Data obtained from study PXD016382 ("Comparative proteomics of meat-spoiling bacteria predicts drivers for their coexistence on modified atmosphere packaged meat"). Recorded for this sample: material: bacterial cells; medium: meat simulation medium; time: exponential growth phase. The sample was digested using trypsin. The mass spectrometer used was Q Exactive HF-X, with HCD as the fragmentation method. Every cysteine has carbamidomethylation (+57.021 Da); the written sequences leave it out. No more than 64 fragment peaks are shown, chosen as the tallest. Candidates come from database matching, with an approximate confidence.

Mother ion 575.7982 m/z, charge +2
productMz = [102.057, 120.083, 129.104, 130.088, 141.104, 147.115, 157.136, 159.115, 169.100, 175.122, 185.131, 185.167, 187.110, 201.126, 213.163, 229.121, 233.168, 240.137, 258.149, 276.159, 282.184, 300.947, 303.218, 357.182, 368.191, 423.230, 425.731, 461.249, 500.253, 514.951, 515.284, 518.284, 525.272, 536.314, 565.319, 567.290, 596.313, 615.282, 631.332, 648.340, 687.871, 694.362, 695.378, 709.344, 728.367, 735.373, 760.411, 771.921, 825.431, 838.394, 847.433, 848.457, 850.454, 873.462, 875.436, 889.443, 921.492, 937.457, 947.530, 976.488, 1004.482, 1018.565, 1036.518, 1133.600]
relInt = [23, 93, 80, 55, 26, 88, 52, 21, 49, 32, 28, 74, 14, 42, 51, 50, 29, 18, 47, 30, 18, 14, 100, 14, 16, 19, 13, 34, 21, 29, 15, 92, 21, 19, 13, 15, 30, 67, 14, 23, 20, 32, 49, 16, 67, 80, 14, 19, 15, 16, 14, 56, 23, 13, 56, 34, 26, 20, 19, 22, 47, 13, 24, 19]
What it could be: {"DIRDDIFEK": "65%", "DIRDDLFEK": "30%"}
Mass alone cannot separate the I and L versions.
Observed mass: 1149.582 Da
Fragment annotation under the best match:
120.083 → imm(F)
518.284 → y8(2+)
147.115 → y1
129.104 → y1-H2O
728.367 → b6
615.282 → b5
875.436 → b7
130.088 → y1-NH3
229.121 → b2
258.149 → y2-H2O
1004.482 → b8
201.126 → a2
276.159 → y2
102.057 → imm(E)
976.488 → a8
500.253 → b4
536.314 → y4
423.230 → y3
567.290 → p-NH3(2+)